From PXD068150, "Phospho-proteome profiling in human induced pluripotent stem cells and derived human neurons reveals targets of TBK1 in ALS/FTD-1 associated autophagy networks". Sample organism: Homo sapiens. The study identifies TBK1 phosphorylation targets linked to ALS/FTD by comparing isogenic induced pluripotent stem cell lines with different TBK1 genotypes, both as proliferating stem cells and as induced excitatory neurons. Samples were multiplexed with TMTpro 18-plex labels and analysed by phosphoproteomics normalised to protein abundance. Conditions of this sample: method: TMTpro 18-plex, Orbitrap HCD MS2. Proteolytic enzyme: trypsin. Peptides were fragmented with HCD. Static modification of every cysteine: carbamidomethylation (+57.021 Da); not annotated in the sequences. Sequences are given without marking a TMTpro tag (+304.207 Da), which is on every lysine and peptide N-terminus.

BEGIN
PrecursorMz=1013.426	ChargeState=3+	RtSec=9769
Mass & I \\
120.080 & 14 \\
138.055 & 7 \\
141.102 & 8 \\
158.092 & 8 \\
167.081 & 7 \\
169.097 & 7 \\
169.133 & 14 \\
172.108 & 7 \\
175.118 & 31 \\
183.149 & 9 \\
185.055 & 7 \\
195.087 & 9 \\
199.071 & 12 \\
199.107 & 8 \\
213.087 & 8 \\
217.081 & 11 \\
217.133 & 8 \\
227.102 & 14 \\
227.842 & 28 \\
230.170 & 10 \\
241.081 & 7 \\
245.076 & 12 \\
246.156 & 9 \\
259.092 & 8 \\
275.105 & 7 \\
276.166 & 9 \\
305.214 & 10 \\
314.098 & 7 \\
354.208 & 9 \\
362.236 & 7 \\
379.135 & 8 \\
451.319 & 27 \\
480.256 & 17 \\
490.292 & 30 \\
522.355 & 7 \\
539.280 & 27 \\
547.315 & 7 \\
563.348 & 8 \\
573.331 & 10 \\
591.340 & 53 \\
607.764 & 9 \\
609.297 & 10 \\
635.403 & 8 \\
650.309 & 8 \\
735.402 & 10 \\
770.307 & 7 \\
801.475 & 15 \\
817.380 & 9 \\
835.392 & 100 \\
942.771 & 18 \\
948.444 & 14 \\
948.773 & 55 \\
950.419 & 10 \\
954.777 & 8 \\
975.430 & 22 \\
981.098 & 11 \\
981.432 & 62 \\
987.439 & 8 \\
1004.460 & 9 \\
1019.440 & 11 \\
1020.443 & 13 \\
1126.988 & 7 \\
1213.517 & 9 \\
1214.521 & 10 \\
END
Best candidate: GQTPLT(+79.97)EGSEDLDGHS(+79.97)DPEESFAR
Chance of being right: 60%
Not ruled out: GQTPLTEGS(+79.97)EDLDGHS(+79.97)DPEESFAR, 40%
Protein match: Reticulophagy regulator 3 (RETREG3, Q86VR2)
Residues: 305-328
Taxon: Homo sapiens
Observed mass: 3037.256 Da
Peak annotations, taking the likeliest candidate: 120.08 imm F; 158.09 y1-17; 175.12 y1; 246.16 y2; 305.21 intact tag; 362.24 b1; 480.26 y4; 490.29 b2; 563.35 a3; 573.33 b3-18; 591.34 b3; 609.30 y5; 770.31 y13^2; 801.48 b5; 817.38 y7-18; 835.39 y7; 950.42 y8; 1019.44 y9-98; 1020.44 y9-98 isotope; 1213.52 y11-98; 1214.52 y11-98 isotope